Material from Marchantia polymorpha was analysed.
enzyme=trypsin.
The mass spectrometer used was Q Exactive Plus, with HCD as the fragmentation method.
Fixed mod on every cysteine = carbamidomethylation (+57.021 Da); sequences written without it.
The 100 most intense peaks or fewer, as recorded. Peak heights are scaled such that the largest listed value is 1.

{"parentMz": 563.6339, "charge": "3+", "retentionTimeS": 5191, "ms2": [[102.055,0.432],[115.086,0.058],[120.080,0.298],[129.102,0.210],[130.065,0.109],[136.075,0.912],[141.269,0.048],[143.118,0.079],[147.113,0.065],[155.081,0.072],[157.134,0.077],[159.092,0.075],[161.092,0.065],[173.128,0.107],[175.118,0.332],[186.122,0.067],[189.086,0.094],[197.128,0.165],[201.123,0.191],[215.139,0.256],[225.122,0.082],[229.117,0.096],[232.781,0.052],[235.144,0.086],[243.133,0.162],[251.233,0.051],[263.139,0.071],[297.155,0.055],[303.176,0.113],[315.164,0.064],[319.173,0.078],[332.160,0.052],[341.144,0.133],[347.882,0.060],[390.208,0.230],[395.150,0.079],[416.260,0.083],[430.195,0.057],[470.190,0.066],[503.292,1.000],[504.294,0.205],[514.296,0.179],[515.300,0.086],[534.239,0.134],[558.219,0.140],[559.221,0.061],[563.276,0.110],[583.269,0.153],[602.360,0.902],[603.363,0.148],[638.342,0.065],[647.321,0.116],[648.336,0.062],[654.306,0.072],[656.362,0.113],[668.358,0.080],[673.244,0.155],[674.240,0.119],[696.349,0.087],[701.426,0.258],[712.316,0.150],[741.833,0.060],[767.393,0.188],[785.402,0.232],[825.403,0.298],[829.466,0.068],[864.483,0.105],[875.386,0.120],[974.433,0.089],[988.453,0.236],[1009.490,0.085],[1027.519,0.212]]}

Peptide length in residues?
15 amino acid residues.

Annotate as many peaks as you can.
y1 = 175.118, y2 = 303.176, y3 = 416.260, y4 = 503.292, y5 = 602.360, y6 = 701.426, y7 = 864.483, b6 = 583.269, b7 = 696.349, b8 = 825.403, b9 = 988.453, a7 = 668.358, int(PG) = 155.081, int(SL-CO) = 173.128, int(SL) = 201.123, int(EL-CO) = 215.139, int(EL-H2O) = 225.122, int(YV-CO) = 235.144, int(EL) = 243.133, int(YV) = 263.139, int(PGGE) = 341.144, immonium E = 102.055, immonium Y = 136.075, y4+i = 504.294, y5+i = 603.363

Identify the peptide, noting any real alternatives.
* IPGGEELEYVVSLQR 99%

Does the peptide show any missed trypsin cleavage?
No missed cleavages.

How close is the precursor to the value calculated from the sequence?
The error is +1.0 ppm relative to the theoretical m/z of 563.6333.